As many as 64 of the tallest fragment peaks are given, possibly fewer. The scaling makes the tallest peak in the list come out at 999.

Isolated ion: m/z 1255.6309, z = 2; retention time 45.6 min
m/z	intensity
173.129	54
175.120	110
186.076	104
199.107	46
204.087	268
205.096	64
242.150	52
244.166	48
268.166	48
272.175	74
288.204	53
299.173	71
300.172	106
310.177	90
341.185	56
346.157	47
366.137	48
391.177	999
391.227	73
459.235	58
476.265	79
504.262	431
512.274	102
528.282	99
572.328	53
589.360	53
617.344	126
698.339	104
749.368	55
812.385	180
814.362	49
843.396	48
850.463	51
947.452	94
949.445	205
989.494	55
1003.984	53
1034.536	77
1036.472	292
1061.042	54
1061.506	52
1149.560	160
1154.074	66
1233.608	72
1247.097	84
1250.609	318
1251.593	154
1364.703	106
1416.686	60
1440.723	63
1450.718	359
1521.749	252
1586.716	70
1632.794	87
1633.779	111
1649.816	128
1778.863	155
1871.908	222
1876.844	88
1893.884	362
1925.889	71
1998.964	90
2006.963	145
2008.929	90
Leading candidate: GFWLIDEQASLTLSHNGETTYK - 99%
Molecular formula: C113H168N28O37
Calculated monoisotopic mass: 2509.2125 Da
Backbone bonds with an ion: 16 of 21
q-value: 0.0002
From protein: Apolipophorins (Q9U943)
Protein positions: 2119-2140
Labelled peaks: 205.096: b2 | 272.175: int(WL-CO) | 300.172: int(WL) | 310.177: y2 | 391.177: b3 | 476.265: a4 | 504.262: b4 | 512.274: y4 | 528.282: int(WLID) | 617.344: b5 | 698.339: y6 | 812.385: y7 | 843.396: b7-H2O | 947.452: y17(2+) | 949.445: y8 | 1003.984: y18(2+) | 1036.472: y9 | 1149.560: y10 | 1247.097: parent-NH3(2+) | 1250.609: y11 | 1450.718: y13 | 1521.749: y14 | 1632.794: y15-NH3 | 1649.816: y15 | 1778.863: y16 | 1876.844: y17-NH3 | 1893.884: y17 | 1998.964: b18 | 2006.963: y18

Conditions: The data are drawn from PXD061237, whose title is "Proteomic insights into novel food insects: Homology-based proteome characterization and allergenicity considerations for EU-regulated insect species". The peptides come from proteins digested with trypsin. Recorded on Q Exactive HF.